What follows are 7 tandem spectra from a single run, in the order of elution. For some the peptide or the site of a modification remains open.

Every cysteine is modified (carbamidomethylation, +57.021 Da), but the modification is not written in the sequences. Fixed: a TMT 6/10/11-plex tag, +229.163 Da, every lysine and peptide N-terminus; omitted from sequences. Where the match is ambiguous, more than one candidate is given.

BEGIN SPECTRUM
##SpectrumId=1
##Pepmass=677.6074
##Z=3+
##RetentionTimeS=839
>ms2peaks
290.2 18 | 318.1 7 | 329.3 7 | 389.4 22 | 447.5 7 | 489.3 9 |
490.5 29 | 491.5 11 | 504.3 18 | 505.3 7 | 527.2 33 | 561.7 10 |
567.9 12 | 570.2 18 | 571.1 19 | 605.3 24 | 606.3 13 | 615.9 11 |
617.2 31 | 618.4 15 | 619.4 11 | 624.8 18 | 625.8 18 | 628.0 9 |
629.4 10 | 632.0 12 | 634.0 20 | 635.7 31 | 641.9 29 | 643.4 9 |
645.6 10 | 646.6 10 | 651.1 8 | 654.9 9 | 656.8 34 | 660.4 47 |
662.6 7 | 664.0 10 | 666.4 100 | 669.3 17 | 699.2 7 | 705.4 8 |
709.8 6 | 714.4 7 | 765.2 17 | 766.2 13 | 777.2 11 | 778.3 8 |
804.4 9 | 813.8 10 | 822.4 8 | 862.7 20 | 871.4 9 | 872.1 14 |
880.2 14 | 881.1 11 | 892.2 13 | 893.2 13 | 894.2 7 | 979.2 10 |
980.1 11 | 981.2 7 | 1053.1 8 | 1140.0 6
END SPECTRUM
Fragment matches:
290.2,y2
504.3,y4
605.3,y5
765.2,y6
880.2,y7
570.2,y10++
628.0,y11++
329.3,b1
489.3,b2
617.2,b3
777.2,b4
892.2,b5
979.2,b6
634.0,b9++
871.4,b13++
624.8,b9-H2O++
389.4,y3 or b4++
505.3,y4 13C
606.3,y5 13C
618.4,b3 13C
Plausible peptides:
1. VCQCDSN[Deamidated]GDCTDVDR	0.75
2. VCQ[Deamidated]CDSNGDCTDVDR	0.05

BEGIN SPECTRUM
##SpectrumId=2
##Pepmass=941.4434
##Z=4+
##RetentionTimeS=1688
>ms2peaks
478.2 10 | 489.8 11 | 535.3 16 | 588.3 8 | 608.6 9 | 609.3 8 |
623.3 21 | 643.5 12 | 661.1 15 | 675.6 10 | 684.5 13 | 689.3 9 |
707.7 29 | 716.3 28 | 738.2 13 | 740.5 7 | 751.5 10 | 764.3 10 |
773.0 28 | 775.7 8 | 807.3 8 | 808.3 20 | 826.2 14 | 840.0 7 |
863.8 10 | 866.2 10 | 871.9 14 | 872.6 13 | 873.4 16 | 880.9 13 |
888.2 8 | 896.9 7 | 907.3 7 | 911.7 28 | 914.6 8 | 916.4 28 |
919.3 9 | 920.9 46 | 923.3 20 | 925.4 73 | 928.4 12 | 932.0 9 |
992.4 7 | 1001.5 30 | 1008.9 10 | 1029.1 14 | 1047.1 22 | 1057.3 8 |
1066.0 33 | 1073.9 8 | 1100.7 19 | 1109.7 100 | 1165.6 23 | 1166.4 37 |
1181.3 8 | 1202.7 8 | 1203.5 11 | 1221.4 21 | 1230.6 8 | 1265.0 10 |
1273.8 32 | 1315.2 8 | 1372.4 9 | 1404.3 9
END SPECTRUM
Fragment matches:
623.3,y3
738.2,y4
866.2,y5
751.5,y8++
1066.0,y13++
1109.7,y14++
1166.4,y15++
1230.6,y16++
1273.8,y17++
1404.3,y19++
588.3,b3
689.3,b4
826.2,b5
478.2,b6++
535.3,b7++
608.6,b8++
716.3,b10++
773.0,b11++
880.9,b13++
1073.9,b16++
1008.9,b21+++
992.4,y12-H2O++
807.3,b12-H2O++
871.9,b13-H2O++
808.3,b5-H2O or y9++
Plausible peptides:
1. ETQTHENM[Oxidation]SQLSEEEQNKDYQDCSK selected as M+1	0.99

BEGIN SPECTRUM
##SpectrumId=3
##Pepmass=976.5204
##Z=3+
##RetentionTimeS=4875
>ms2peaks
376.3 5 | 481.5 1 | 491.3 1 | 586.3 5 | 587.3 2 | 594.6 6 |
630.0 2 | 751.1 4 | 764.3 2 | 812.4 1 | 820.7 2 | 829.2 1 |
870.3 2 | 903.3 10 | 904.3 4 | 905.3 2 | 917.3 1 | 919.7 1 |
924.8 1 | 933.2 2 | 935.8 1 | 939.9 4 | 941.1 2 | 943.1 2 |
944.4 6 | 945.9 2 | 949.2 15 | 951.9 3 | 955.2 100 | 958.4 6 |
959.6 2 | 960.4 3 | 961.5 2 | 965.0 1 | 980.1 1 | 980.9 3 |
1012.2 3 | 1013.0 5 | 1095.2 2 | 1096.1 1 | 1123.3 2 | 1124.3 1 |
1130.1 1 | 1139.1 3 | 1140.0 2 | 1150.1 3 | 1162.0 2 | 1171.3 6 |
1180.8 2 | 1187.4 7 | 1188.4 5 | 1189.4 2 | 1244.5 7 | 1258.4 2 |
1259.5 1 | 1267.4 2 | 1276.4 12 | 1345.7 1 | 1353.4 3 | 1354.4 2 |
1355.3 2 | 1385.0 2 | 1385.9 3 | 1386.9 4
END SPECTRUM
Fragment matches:
376.3,y1
1386.9,y8
751.1,y9++
1171.3,y17++
903.3,b7
960.4,b8
1276.4,b20++ or y19-H2O++
904.3,b7 13C
Plausible peptides:
1. GALDTTDGYM[Oxidation]GVNQAPEKLDK selected as M+1	0.99

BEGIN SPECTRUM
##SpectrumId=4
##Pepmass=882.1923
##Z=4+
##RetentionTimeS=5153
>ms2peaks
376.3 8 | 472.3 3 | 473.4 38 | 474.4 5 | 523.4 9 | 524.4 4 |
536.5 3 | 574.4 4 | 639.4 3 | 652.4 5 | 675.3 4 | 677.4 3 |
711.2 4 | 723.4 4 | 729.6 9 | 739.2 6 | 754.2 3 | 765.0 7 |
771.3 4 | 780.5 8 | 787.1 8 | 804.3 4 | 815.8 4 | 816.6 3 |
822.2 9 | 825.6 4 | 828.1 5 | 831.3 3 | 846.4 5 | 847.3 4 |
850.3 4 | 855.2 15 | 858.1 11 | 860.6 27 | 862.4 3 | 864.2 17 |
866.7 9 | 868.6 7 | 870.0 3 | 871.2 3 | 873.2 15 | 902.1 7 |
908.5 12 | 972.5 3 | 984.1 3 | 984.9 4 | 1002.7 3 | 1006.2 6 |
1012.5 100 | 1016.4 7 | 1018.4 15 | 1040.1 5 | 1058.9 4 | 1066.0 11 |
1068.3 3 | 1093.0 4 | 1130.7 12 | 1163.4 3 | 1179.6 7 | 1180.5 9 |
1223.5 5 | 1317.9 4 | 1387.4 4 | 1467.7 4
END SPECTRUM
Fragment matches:
376.3,y1
473.4,y2
574.4,y3
675.3,y4
855.2,y14++
472.3,b6++
729.6,b11++
765.0,b12++
822.2,b13++
858.1,b14++
908.5,b15++
1066.0,b18++
1130.7,b19++
1180.5,b20++
1317.9,b23++
474.4,y2 13C
Plausible peptides:
1. ERTDVIQGDDVADATSEVEVSSTSETTPK selected as M+1	0.99

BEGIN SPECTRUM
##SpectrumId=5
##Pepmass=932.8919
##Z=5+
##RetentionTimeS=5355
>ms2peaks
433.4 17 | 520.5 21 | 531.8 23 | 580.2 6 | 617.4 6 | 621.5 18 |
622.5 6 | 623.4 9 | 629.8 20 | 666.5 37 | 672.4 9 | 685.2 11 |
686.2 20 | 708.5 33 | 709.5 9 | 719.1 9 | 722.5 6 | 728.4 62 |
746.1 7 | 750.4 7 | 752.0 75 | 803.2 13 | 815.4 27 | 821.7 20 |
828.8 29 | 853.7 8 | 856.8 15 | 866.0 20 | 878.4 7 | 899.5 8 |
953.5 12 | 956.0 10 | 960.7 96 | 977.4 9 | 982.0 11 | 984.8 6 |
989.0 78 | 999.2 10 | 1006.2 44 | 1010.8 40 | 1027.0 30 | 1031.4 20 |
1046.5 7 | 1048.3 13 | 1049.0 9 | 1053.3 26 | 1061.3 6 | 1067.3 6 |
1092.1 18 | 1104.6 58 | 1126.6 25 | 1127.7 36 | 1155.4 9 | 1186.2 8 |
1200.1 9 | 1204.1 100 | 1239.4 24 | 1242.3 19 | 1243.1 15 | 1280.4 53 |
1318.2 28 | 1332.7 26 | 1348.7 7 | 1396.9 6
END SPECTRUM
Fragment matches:
433.4,y2
520.5,y3
621.5,y4
708.5,y5
821.7,y6
853.7,y12++
1155.4,y17++
803.2,y18+++
1239.4,y19++
1396.9,y22++
977.4,y23+++
999.2,b14++
1127.7,b17++
622.5,y4 13C
709.5,y5 13C
Plausible peptides:
1. KSSSVN[Deamidated]PVLEETHEGEAPGCEEQKPTSEILSTSGK selected as M+1	0.85

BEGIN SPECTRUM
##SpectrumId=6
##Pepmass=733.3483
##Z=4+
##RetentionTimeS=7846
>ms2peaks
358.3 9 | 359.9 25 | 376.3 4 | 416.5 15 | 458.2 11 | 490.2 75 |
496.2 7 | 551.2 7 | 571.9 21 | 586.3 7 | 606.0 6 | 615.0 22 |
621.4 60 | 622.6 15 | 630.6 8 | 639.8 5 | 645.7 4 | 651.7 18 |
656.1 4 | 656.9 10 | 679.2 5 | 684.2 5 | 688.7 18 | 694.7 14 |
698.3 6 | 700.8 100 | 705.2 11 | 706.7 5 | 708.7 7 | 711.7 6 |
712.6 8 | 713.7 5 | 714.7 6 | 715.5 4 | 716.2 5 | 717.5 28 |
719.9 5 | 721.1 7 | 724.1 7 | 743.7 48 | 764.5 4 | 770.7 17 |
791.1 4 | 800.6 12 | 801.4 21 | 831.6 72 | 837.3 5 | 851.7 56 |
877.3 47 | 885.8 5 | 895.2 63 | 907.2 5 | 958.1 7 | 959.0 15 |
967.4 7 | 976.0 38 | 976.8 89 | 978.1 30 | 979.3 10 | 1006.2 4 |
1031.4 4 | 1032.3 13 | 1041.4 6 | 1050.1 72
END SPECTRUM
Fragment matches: none
Plausible peptides: not identified

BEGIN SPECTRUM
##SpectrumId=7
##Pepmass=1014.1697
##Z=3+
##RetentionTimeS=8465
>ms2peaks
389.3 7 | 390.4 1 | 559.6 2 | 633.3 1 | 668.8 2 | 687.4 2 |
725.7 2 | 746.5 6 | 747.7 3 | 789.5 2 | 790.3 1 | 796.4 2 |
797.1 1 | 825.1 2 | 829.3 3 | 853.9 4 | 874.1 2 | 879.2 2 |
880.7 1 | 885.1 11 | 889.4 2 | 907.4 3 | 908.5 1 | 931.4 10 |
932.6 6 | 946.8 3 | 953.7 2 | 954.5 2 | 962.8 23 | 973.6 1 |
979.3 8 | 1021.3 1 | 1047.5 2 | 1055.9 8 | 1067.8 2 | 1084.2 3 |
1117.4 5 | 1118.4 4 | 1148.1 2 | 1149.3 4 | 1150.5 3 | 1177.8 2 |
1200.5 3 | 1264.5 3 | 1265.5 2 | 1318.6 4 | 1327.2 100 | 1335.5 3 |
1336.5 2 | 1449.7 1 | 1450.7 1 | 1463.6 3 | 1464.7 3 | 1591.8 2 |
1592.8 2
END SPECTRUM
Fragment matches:
746.5,y4
931.4,y6
1117.4,y7
1264.5,y8
1449.7,y10
687.4,b4
907.4,b6
1335.5,b9
1463.6,b10
962.8,b14++
1055.9,b15++
1084.2,b16++
1148.1,b17++
747.7,y4 13C
908.5,b6 13C
1118.4,y7 13C
1265.5,y8 13C
1336.5,b9 13C
1450.7,y10 13C
1464.7,b10 13C
Plausible peptides:
1. NQSQGYNQWQQGQFWGQKPWS	0.99

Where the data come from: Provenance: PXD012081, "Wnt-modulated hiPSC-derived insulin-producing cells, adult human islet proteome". The material is from Homo sapiens. Conditions of this sample: run type: fraction series; material: hiPSC-derived pancreatic endocrine cells and adult pancreatic islets (mixed in TMT pool); extract: basic pH reversed-phase peptide fraction. Protein cleavage by trypsin. The measurements used Orbitrap Fusion as the mass spectrometer and CID for fragmentation. Low-resolution MS/MS; allow 0.5 m/z on fragment masses.